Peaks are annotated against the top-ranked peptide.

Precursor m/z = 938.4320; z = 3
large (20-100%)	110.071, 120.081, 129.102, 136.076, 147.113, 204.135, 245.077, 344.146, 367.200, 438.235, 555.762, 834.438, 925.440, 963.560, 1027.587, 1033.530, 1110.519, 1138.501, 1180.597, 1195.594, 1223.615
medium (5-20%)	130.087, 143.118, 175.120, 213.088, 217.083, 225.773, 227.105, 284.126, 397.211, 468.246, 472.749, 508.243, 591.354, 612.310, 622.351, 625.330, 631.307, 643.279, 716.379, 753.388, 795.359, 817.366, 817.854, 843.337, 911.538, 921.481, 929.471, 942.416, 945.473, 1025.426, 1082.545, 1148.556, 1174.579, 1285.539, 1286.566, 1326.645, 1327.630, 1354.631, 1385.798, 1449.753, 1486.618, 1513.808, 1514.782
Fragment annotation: 147.113 y1 | 204.135 y2 | 367.200 y3 | 438.235 y4 | 622.351 y6 | 834.438 y8 | 1033.530 y10 | 1180.597 y11 | 245.077 b2 | 344.146 b3 | 1025.426 b9 | 1138.501 b10 | 1285.539 b11 | 643.279 b11²⁺ | 1486.618 b13 | 129.102 y1-H2O | 130.087 y1-NH3 | 945.473 y9-NH3 | 472.749 y9-H2O²⁺ | 217.083 a2 | 213.088 int PD | 284.126 int PDA | 397.211 int PDAL | 468.246 int PDALA | 631.307 int PDALAY | 110.071 H immonium | 120.081 F immonium | 136.076 Y immonium
Ranked matches:
1. DEVVSNHDELM(+15.99)SNFFAQPDALAYGK: near certain, 99%
Modifications: oxidation on M11; Bond coverage: 14 of 24; Order not fixed by the main ion series: D1-E2, V4-E9, S12-N13, A16-Q17, P18-D19, A20-L21

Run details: The digesting enzyme was trypsin. Ions fragmented via HCD.